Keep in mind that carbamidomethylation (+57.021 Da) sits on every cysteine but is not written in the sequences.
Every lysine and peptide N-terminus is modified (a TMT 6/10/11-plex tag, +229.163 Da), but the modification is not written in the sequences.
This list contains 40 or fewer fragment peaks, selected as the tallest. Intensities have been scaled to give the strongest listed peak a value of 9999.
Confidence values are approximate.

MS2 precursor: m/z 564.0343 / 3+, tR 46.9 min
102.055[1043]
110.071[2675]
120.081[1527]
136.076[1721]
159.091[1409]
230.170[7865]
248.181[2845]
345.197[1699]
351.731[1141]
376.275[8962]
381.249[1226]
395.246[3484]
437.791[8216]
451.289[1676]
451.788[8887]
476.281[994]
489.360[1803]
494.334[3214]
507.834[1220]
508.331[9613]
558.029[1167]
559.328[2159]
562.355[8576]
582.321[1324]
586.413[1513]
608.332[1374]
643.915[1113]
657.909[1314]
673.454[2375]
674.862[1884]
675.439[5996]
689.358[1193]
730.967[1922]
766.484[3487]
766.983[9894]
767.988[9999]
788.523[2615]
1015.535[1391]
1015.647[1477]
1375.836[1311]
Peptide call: DKSLILWK, probability 99%
Modified residues: only the fixed ones
Error: +0.8 ppm
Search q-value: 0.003
Observed mass: 1689.081 Da
Peak identities:
102.055[1043] = ?
110.071[2675] = ?
120.081[1527] = ?
136.076[1721] = ?
159.091[1409] = imm W
230.170[7865] = cleaved tag
248.181[2845] = ?
345.197[1699] = b1+
351.731[1141] = b2++
376.275[8962] = y1+
381.249[1226] = ?
395.246[3484] = b3++
437.791[8216] = ?
451.289[1676] = ?
451.788[8887] = b4++
476.281[994] = ?
489.360[1803] = ?
494.334[3214] = ?
507.834[1220] = ?
508.331[9613] = b5++
558.029[1167] = p-H2O+++
559.328[2159] = ?
562.355[8576] = y2+
582.321[1324] = ?
586.413[1513] = ?
608.332[1374] = ?
643.915[1113] = ?
657.909[1314] = b7++
673.454[2375] = y7++
674.862[1884] = ?
675.439[5996] = y3+
689.358[1193] = ?
730.967[1922] = ?
766.484[3487] = ?
766.983[9894] = ?
767.988[9999] = ?
788.523[2615] = y4+
1015.535[1391] = ?
1015.647[1477] = b5+
1375.836[1311] = ?

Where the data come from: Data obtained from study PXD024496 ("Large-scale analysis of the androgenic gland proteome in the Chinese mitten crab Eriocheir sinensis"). Species: Eriocheir sinensis. The sample: material: androgenic gland. The protease here was trypsin. Data were collected with HCD fragmentation on Q Exactive HF.